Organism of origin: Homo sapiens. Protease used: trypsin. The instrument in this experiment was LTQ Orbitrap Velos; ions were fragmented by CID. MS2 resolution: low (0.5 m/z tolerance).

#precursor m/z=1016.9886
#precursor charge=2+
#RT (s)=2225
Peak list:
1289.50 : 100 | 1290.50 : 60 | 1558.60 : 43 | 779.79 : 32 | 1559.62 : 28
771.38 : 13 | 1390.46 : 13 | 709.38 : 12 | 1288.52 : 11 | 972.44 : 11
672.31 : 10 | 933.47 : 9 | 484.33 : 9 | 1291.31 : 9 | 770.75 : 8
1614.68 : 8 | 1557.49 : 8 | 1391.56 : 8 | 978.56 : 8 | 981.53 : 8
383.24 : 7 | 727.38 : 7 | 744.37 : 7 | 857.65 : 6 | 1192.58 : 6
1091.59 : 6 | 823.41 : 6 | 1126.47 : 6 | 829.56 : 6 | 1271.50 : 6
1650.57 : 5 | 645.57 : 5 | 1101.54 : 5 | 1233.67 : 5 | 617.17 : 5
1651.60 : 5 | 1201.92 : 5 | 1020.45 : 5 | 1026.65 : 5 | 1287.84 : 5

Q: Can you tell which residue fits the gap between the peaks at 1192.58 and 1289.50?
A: The gap amounts to 96.92; the matching residue is proline (P) at residue mass 97.05.

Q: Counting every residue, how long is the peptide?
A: It has 21 residues.

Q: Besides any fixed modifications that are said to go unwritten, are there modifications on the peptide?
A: Yes. Mods: a heavy SILAC label on R21.

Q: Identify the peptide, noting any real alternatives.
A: SNVSSPATPTASSSSSTTPTR(+10) [very high]

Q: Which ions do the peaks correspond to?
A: 383.24 = y3, 484.33 = y4, 645.57 = y13^2, 672.31 = y6, 727.38 = b8-NH3, 744.37 = b8, 770.75 = y16-H2O^2, 779.79 = y16^2, 933.47 = y9, 1020.45 = y10, 1091.59 = y11, 1192.58 = y12, 1271.50 = y13-H2O, 1289.50 = y13, 1290.50 = y13 iso1, 1558.60 = y16, 1559.62 = y16 iso1

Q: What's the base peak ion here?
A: m/z 1289.50: y13, the last 13 residues (PTASSSSSTTPTR), charge 1+.

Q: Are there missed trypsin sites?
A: No.

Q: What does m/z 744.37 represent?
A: The peak at m/z 744.37 is assigned to b8, which represents the first 8 residues (SNVSSPAT), charge 1+.